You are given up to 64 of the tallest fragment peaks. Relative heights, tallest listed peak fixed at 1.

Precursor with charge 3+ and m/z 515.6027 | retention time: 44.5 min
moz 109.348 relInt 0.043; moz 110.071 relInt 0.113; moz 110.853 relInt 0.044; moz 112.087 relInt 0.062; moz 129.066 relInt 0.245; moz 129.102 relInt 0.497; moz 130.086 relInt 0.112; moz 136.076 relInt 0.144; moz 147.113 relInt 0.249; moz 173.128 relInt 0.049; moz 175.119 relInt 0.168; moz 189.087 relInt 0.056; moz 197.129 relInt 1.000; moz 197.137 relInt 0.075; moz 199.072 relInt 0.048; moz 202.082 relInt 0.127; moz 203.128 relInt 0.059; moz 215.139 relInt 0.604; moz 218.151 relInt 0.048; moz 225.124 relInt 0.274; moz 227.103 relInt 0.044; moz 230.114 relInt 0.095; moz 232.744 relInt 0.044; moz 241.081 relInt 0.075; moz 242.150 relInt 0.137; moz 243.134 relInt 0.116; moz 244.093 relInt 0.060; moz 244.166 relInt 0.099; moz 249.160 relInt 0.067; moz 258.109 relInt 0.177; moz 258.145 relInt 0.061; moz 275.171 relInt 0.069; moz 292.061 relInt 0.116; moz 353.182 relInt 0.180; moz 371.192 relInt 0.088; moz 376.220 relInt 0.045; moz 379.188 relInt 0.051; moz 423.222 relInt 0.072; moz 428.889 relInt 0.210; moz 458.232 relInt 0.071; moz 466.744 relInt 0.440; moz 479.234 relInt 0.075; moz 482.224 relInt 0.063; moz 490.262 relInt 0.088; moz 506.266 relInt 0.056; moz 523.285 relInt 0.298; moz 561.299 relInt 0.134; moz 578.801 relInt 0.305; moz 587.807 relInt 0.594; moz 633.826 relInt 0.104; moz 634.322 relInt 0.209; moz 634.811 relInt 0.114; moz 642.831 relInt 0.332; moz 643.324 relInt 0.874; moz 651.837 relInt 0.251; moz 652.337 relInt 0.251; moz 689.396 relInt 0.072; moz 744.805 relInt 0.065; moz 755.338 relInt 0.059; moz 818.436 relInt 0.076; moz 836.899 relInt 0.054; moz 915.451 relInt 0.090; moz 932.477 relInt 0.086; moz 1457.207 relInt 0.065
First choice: EIQELNEKANTQK, probability 0.99
Modified residues: none
Chemical formula: C64H109N19O25
Precursor error: +1.3 ppm
Matched intensity: 64%
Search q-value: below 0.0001
Observed mass: 1543.786 Da
Order not shown by the fragments: E1-I2
Fragment ions: 643.324 [y(11)-NH3 2+], 215.139 [a(2)], 587.807 [y(10) 2+], 129.102 [y(1)-H2O], 466.744 [y(8) 2+], 642.831 [y(11)-H2O 2+], 578.801 [y(10)-H2O 2+], 523.285 [y(9) 2+], 225.124 [b(2)-H2O], 652.337 [y(11) 2+ isotope], 651.837 [y(11) 2+], 147.113 [y(1)], 353.182 [b(3)-H2O], 258.109 [int. QE], 242.150 [int. IQ], 561.299 [y(5)], 243.134 [b(2)], 130.086 [y(1)-NH3], 230.114 [int. TQ], 915.451 [y(8)-NH3], 490.262 [y(4)], 371.192 [b(3)], 932.477 [y(8)], 818.436 [y(7)], 689.396 [y(6)], 458.232 [y(8)-NH3 2+], 275.171 [y(2)], 482.224 [b(4)-H2O], 258.145 [y(2)-NH3], 244.093 [int. NE], 376.220 [y(3)]

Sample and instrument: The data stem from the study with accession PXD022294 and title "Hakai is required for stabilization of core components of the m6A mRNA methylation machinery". Taxon: Drosophila melanogaster. Recorded for this sample: strain: S2R+; material: cells; genotype: control knockdown (lacZ dsRNA). Peptides were produced with trypsin as the protease. The peptide ions were fragmented by HCD; the mass spectrometer was Q Exactive Plus.